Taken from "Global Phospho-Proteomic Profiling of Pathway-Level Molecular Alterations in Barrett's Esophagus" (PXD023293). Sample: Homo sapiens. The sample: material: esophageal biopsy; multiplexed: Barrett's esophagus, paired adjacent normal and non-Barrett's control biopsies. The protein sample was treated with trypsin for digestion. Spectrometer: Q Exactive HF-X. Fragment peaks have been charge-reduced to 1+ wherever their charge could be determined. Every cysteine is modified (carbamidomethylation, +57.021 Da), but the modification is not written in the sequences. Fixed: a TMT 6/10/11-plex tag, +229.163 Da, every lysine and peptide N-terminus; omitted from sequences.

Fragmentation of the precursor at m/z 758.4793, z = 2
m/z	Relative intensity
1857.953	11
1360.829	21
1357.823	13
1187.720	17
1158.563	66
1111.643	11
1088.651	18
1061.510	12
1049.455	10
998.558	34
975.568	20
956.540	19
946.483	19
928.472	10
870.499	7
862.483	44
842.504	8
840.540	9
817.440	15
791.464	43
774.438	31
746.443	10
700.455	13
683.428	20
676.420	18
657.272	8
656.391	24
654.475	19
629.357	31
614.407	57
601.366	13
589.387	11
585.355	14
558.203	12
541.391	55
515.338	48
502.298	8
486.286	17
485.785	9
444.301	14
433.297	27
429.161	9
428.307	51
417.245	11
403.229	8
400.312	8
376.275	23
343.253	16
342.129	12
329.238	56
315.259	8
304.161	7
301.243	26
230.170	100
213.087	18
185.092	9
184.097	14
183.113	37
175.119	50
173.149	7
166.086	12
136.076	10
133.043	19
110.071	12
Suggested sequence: VVLIGESGVGK
Assignment confidence: very strong, 99%
Chemical formula: C63[13C]8H124N14[15N]2O19
Theoretical neutral mass: 1514.9438 Da
Explained intensity: 40%
Bond coverage: 8 of 10
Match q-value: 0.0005
Organism: Homo sapiens
Peak labels:
- 230.170: whole tag
- 301.243: a1
- 329.238: b1
- 376.275: y1
- 400.312: a2
- 428.307: b2
- 433.297: y2
- 515.338: y3-NH3
- 541.391: b3
- 585.355: y10-H2O²⁺
- 589.387: y4
- 654.475: b4
- 676.420: y5
- 840.540: b6
- 862.483: y7
- 975.568: y8
- 1088.651: y9
- 1187.720: y10